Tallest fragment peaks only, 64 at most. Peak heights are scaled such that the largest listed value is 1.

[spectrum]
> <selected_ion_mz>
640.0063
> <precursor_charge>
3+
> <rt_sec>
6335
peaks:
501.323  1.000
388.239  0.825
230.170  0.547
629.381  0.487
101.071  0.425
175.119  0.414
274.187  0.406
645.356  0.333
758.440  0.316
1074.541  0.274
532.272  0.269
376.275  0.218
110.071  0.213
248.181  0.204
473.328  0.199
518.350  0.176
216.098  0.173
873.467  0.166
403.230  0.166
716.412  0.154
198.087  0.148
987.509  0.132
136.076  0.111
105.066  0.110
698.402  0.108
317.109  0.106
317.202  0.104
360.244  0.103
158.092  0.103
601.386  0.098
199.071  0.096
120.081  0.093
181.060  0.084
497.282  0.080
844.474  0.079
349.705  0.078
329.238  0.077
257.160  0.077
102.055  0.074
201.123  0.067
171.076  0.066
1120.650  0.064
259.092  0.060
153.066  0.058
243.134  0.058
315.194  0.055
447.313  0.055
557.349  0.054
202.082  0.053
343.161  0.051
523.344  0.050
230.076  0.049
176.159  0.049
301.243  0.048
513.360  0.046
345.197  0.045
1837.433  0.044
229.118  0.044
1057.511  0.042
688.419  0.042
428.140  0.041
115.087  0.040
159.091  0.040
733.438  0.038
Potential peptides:
1. [TMT6plex]-SALQSQSNDLLEEVR [high]
Chemical formula: C77[13C]4H137N22[15N]O30
Calculated mass: 1917.0006 Da
Precursor error: -1.9 ppm
Intensity explained: 77%
Cleavages seen: 14 of 14
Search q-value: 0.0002
Order not fixed by the main ion series: none
Fragment assignments: 101.071 -> imm(Q), 102.055 -> imm(E), 158.092 -> y(1)-NH3, 175.119 -> y(1), 198.087 -> internal-QS-H2O, 201.123 -> internal-DL-CO, 202.082 -> internal-SN, 216.098 -> internal-QS, 229.118 -> internal-DL, 230.076 -> internal-ND, 230.170 -> tag ion, 243.134 -> internal-LE, 257.160 -> y(2)-NH3, 259.092 -> internal-EE, 274.187 -> y(2), 317.109 -> internal-SND, 317.202 -> b(1), 343.161 -> internal-NDL, 360.244 -> a(2), 388.239 -> b(2), 403.230 -> y(3), 473.328 -> a(3), 501.323 -> b(3), 532.272 -> y(4), 601.386 -> a(4), 629.381 -> b(4), 645.356 -> y(5), 688.419 -> a(5), 698.402 -> b(5)-H2O, 716.412 -> b(5), 758.440 -> y(6), 844.474 -> b(6), 873.467 -> y(7), 987.509 -> y(8), 1057.511 -> y(9)-NH3, 1074.541 -> y(9)

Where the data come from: The sample analysed here came from Mus musculus. Sample conditions: material: primary lung fibroblasts; tmt channels: control, hypoosmotic, hyperosmotic, low temperature, high temperature (duplicates) mixed in one run. Protein cleavage by trypsin. Recorded with HCD fragmentation (instrument: Q Exactive).